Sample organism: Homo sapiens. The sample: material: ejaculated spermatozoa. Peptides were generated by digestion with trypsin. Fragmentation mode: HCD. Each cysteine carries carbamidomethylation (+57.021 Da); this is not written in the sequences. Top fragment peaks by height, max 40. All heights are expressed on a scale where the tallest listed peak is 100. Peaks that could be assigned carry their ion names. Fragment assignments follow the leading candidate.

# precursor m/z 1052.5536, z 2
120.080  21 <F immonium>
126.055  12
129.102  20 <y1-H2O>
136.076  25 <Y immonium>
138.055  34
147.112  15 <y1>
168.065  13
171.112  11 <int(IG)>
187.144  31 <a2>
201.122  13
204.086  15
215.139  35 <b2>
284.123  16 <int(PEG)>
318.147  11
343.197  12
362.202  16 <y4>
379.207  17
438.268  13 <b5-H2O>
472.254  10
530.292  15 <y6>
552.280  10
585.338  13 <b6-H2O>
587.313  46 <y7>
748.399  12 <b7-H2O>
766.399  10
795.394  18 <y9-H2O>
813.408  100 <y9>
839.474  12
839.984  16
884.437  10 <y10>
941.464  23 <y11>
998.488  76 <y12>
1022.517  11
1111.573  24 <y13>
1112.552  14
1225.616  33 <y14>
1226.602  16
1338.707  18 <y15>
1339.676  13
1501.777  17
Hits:
* TLIGAFYLNLGGAPEGPAGTGK | 99%
Mods: none
Formula: C96H150N24O29
Calculated monoisotopic mass: 2103.1001 Da
Precursor mass error: -3.5 ppm
Bonds covered: 12 of 21
Protein match: Dynein axonemal heavy chain 12 (DNAH12, Q6ZR08)
Precursor neutral mass: 2103.093 Da
Residues the ladder does not order: T1-L2, I3-Y7, P14-E15, P17-A18, G19-G21